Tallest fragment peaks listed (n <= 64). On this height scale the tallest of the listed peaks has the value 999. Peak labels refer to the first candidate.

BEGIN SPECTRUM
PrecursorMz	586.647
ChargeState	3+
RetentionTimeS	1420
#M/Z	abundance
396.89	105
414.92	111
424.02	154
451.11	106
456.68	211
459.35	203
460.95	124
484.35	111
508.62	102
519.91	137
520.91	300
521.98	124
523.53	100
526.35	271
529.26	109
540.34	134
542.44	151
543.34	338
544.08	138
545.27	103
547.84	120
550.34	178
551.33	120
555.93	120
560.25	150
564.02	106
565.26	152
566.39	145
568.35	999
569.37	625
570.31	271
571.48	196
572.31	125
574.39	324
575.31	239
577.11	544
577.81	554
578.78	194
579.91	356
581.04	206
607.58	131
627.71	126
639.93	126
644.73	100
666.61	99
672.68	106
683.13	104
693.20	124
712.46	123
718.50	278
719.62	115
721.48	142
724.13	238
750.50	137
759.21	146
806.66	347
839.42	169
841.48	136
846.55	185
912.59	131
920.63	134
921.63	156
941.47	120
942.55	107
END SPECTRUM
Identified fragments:
b14^2	806.66
b9^2	520.91
y6	718.50
y8^2	459.35
y7	846.55
y7^2	424.02
b7	841.48
b8	912.59
b6	712.46
y6 iso1	719.62
ID: IERELAEAQEDTILK
Confidence: probable
Share of listed intensity explained: 16%
Bonds covered: 5 of 14
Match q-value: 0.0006
Protein: Solute carrier family 49 member 3 (SLC49A3, F7AES0)
Location: 579-593
Taxon: Equus caballus
Neutral mass: 1756.919 Da
Residues whose order the peaks leave open: I1-A6, E10-L14

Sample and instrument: Organism of origin: Equus caballus. The digest was prepared with trypsin. The instrument used was Orbitrap Fusion. Fragment tolerance: 0.5 m/z.